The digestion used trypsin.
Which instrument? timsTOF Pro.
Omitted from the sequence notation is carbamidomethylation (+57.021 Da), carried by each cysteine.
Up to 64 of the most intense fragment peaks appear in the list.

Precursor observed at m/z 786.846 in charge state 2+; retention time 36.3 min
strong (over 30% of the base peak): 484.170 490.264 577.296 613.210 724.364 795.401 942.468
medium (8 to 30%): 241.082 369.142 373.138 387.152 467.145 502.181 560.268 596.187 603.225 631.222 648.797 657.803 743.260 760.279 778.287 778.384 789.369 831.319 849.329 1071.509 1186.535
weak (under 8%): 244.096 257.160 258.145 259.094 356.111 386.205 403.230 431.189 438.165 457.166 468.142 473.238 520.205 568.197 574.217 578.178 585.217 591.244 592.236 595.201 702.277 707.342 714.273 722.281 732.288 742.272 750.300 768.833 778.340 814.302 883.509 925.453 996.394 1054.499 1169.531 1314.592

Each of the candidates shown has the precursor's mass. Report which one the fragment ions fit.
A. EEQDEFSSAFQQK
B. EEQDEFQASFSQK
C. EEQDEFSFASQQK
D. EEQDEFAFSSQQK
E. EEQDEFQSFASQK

(D)
b and y ions that find a matching peak: 12 for A, 11 for B, 13 for C, 17 for D and 11 for E.

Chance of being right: 99%
Explained peaks: {"b2-H2O+": 241.082, "y2-H2O+": 257.160, "y2-NH3+": 258.145, "b2+": 259.094, "b3-H2O+": 369.142, "internal-EQD": 373.138, "y3-NH3+": 386.205, "b3+": 387.152, "y3+": 403.230, "internal-SSQQ": 431.189, "y4-NH3+": 473.238, "b4-H2O+": 484.170, "y4+": 490.264, "b4+": 502.181, "internal-QDEF": 520.205, "y5-NH3+": 560.268, "y5+": 577.296, "a5+": 603.225, "b5-H2O+": 613.210, "b5+": 631.222, "y11-H2O++": 648.797, "y11++": 657.803, "y6-NH3+": 707.342, "y6+": 724.364, "a6+": 750.300, "b6-H2O+": 760.279, "b6+": 778.287, "parent-NH3++": 778.340, "y7-NH3+": 778.384, "y7+": 795.401, "b7-H2O+": 831.319, "b7+": 849.329, "y8-NH3+": 925.453, "y8+": 942.468, "b8+": 996.394, "y9-NH3+": 1054.499, "y9+": 1071.509, "y10+": 1186.535, "y11+": 1314.592}